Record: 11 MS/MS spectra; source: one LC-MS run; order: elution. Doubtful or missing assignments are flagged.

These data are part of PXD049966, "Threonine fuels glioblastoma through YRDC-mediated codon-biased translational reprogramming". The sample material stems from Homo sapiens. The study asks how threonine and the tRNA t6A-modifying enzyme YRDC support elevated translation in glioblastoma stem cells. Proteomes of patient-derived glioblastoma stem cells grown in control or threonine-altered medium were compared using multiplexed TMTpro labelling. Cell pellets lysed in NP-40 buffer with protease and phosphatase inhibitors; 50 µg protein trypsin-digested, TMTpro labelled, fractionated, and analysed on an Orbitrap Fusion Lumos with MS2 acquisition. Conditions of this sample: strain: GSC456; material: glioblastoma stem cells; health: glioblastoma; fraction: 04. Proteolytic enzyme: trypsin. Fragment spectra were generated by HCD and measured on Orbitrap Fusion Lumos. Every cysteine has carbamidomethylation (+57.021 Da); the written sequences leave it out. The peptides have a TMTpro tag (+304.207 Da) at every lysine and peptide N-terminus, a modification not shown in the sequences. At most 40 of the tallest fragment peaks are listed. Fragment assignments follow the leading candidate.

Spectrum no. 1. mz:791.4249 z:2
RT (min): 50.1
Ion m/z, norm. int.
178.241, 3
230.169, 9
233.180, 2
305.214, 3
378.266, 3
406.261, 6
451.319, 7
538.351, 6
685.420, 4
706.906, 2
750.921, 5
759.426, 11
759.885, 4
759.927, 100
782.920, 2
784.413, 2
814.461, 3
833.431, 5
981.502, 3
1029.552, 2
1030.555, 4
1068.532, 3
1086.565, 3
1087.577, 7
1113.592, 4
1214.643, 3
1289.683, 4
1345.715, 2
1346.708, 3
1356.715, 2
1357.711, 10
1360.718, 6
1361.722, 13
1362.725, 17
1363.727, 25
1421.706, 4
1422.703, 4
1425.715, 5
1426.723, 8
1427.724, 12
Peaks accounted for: 305.214 [tag ion], 378.266 [a1], 406.261 [b1], 451.319 [y1], 538.351 [y2], 685.420 [y3], 759.426 [precursor-CH4SO 2+], 814.461 [y4], 833.431 [b5-CH4SO], 1029.552 [y6]
Assignment: TM(ox)SQEFSK (confidence 0.90)
Matched intensity: 16%

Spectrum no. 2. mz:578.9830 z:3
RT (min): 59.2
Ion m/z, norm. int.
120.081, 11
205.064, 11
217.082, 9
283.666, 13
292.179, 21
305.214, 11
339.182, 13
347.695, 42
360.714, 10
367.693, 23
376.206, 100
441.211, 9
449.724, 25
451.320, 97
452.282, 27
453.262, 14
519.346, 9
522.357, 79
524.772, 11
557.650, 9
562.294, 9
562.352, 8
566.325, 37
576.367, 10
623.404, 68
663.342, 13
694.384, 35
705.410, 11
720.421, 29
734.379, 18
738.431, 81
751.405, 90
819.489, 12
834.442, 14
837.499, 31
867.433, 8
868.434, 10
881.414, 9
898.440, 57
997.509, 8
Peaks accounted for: 120.081 [imm. F], 205.064 [int(GM(ox))], 217.082 [int(DT)], 305.214 [tag ion], 360.714 [y4-H2O 2+], 451.320 [y1], 452.282 [b1], 522.357 [y2], 557.650 [precursor-CH4SO 3+], 566.325 [b2], 623.404 [y3], 694.384 [b3], 720.421 [y4-H2O], 734.379 [b4-NH3], 738.431 [y4], 751.405 [b4], 819.489 [y5-H2O], 834.442 [b5-CH4SO], 837.499 [y5], 881.414 [b5-NH3], 898.440 [b5], 997.509 [b6]
Assignment: FNQGM(ox)VDTAK (confidence 0.99)
Matched intensity: 68%

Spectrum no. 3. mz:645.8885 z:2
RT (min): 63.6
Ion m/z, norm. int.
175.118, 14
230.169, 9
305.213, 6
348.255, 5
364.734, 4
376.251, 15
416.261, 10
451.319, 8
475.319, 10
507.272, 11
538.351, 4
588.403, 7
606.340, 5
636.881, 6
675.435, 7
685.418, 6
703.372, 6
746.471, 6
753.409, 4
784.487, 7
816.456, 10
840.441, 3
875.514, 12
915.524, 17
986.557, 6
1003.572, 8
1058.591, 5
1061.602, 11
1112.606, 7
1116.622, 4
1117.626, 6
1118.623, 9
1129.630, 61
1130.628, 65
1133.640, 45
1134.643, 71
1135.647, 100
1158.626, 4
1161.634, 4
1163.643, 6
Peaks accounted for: 175.118 [y1], 305.213 [tag ion], 348.255 [a1], 376.251 [b1], 416.261 [y3], 475.319 [b2], 588.403 [b3], 636.881 [precursor-H2O 2+], 675.435 [b4], 703.372 [y6], 746.471 [b5], 816.456 [y7], 875.514 [b6], 915.524 [y8], 1003.572 [b7]
Assignment: AVLSAEQLR (confidence 0.99)
Matched intensity: 23%

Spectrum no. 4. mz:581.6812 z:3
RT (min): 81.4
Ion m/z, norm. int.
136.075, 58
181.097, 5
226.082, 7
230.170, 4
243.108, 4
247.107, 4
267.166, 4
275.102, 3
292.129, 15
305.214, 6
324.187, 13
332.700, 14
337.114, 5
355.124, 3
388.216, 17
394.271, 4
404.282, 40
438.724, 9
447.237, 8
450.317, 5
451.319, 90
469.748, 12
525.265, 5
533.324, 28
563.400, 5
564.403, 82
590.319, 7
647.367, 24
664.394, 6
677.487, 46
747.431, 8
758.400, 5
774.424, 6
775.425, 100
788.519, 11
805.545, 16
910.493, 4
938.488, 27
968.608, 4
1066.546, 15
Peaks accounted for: 136.075 [imm. Y], 243.108 [int(NQ)], 292.129 [int(QY)], 305.214 [tag ion], 404.282 [b1], 451.319 [y1], 533.324 [b2], 564.403 [y2], 647.367 [b3], 677.487 [y3], 747.431 [a4], 758.400 [b4-NH3], 775.425 [b4], 788.519 [y4-NH3], 805.545 [y4], 910.493 [a5], 938.488 [b5], 968.608 [y5], 1066.546 [b6]
Assignment: VENQYQLLK (confidence 0.99)
Matched intensity: 80%

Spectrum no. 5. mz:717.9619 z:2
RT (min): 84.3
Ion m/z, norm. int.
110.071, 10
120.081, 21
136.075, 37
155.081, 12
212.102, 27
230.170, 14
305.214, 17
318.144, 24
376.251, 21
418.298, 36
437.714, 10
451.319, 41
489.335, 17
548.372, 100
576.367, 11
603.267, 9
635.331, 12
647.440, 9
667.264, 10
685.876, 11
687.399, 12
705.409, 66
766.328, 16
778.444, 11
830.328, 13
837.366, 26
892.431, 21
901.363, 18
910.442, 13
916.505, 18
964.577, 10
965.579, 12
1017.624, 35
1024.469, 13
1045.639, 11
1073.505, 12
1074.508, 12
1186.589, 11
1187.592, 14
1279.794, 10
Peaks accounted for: 305.214 [tag ion], 418.298 [b1], 451.319 [y1], 1017.624 [y6]
Assignment: LPEVIQK (confidence 0.30); else IPQEIVK (confidence 0.10)

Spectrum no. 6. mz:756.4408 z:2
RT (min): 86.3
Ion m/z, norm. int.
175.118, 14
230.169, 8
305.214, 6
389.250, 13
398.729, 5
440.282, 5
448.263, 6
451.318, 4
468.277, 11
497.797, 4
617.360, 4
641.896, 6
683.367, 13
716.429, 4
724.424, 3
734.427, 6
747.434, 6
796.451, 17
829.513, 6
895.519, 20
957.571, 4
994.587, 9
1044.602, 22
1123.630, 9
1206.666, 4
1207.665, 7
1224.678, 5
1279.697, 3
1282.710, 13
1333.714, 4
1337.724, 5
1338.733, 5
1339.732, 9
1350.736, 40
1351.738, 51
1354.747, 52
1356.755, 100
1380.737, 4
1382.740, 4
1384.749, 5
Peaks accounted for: 175.118 [y1], 305.214 [tag ion], 389.250 [y3], 440.282 [a1], 468.277 [b1], 617.360 [y5], 683.367 [b3], 716.429 [y6], 747.434 [precursor-H2O 2+], 796.451 [b4], 829.513 [y7], 895.519 [b5], 957.571 [y8], 994.587 [b6], 1044.602 [y9], 1123.630 [b7], 1206.666 [b8-H2O], 1224.678 [b8]
Assignment: YSQLVVETIR (confidence 0.99)
Matched intensity: 33%

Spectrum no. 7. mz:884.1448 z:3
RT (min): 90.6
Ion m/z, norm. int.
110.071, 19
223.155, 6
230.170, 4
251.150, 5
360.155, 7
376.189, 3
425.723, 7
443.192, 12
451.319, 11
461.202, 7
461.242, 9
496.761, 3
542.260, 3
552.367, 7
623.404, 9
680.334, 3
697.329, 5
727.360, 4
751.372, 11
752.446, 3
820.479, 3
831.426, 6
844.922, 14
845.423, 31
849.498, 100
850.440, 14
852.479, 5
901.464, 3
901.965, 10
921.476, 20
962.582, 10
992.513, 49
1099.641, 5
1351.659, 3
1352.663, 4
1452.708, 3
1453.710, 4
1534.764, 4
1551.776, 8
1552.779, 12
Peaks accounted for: 110.071 [imm. H], 223.155 [int(HI-CO)], 251.150 [int(HI)], 360.155 [int(PFD)], 451.319 [y1], 461.202 [int(PFDT)], 552.367 [y2], 623.404 [y3], 680.334 [b4], 697.329 [int(PFDTVH)], 751.372 [b5], 752.446 [y4], 844.922 [b14 2+], 849.498 [y5], 850.440 [b6], 901.464 [b15 2+], 921.476 [b7], 962.582 [y6], 992.513 [b8], 1099.641 [y7], 1351.659 [b11], 1352.663 [b11 13C], 1452.708 [b12], 1453.710 [b12 13C], 1551.776 [b13], 1552.779 [b13 13C]
Assignment: GGTCAVAAPFDTVHIPEATK (confidence 0.99)
Matched intensity: 77%

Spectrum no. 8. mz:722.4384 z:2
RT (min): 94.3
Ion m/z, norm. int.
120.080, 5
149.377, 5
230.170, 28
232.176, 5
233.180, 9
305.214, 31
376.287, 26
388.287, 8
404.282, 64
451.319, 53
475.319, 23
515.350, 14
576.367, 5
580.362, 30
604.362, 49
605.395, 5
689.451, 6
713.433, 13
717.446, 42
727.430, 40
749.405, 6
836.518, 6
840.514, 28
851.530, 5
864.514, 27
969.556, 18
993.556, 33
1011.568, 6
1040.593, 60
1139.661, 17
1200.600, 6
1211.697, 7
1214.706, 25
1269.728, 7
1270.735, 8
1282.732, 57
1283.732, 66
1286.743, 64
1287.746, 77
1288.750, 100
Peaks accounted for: 120.080 [imm. F], 305.214 [tag ion], 376.287 [a1], 404.282 [b1], 451.319 [y1], 475.319 [b2], 576.367 [a3], 580.362 [y2], 604.362 [b3], 689.451 [a4], 713.433 [precursor-H2O 2+], 717.446 [b4], 727.430 [y3], 836.518 [a5], 840.514 [y4], 864.514 [b5], 969.556 [y5], 993.556 [b6], 1040.593 [y6]
Assignment: VAELFEK (confidence 0.99)
Matched intensity: 52%

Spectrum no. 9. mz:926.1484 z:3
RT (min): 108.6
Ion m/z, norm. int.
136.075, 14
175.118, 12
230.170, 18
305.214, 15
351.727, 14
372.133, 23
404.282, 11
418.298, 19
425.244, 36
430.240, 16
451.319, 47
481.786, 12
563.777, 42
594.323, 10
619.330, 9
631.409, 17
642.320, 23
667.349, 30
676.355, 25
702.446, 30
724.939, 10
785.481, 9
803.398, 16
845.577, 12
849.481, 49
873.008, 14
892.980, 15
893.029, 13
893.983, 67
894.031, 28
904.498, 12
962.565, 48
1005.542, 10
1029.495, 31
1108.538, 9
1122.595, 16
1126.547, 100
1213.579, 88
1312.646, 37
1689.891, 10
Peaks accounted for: 175.118 [y1], 305.214 [tag ion], 418.298 [b1], 563.777 [y10 2+], 631.409 [b3], 702.446 [b4], 785.481 [b5-CH4SO], 803.398 [y7], 849.481 [b5], 962.565 [b6], 1029.495 [y9], 1108.538 [y10-H2O], 1122.595 [b7], 1126.547 [y10], 1213.579 [y11], 1312.646 [y12]
Assignment: INVAM(ox)ICQTLVSPPEGNQEISR (confidence 0.99)
Matched intensity: 53%

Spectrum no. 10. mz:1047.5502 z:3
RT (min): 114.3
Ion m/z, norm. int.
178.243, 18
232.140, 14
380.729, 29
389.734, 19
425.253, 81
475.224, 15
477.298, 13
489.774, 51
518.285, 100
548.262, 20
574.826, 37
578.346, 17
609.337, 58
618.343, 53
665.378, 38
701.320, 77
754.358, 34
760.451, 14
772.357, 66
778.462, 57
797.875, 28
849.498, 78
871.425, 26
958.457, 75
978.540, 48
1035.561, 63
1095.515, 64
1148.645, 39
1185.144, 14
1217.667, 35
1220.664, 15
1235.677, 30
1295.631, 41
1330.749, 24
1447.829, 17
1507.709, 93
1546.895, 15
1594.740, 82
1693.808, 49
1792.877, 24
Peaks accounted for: 232.140 [y2], 475.224 [y4], 477.298 [b2], 548.262 [y10 2+], 578.346 [b3], 665.378 [b4], 701.320 [y6], 754.358 [y14 2+], 760.451 [b5-H2O], 772.357 [y7], 778.462 [b5], 797.875 [y15 2+], 849.498 [b6], 871.425 [y8], 958.457 [y9], 978.540 [b7], 1035.561 [b8], 1095.515 [y10], 1148.645 [b9], 1185.144 [b21 2+], 1217.667 [b10-H2O], 1220.664 [b22 2+], 1235.677 [b10], 1295.631 [y12], 1330.749 [b11-H2O], 1447.829 [b12], 1507.709 [y14], 1546.895 [b13], 1594.740 [y15], 1693.808 [y16], 1792.877 [y17]
Assignment: TATSLAEGLSLVVSPDSIHSVAPENEGR (confidence 0.99)
Matched intensity: 73%

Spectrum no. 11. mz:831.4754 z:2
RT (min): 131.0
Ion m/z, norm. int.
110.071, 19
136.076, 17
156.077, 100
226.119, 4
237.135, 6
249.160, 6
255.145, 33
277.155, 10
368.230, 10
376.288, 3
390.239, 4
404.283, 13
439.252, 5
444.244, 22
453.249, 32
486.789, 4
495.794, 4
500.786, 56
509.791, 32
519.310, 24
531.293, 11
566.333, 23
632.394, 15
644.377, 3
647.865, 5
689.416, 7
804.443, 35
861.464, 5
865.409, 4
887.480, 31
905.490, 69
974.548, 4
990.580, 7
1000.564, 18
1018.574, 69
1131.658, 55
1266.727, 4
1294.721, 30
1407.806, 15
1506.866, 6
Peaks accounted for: 110.071 [imm. H], 136.076 [imm. Y], 156.077 [y1], 237.135 [y2-H2O], 249.160 [int(IY-CO)], 255.145 [y2], 277.155 [int(IY)], 368.230 [y3], 376.288 [a1], 390.239 [int(IIY)], 404.283 [b1], 519.310 [b2], 531.293 [y4], 632.394 [b3], 644.377 [y5], 689.416 [b4], 804.443 [b5], 887.480 [b6-H2O], 905.490 [b6], 990.580 [a7], 1000.564 [b7-H2O], 1018.574 [b7], 1131.658 [b8], 1266.727 [a9], 1294.721 [b9], 1407.806 [b10], 1506.866 [b11]
Assignment: VDIGDTIIYLVH (confidence 0.99)
Matched intensity: 76%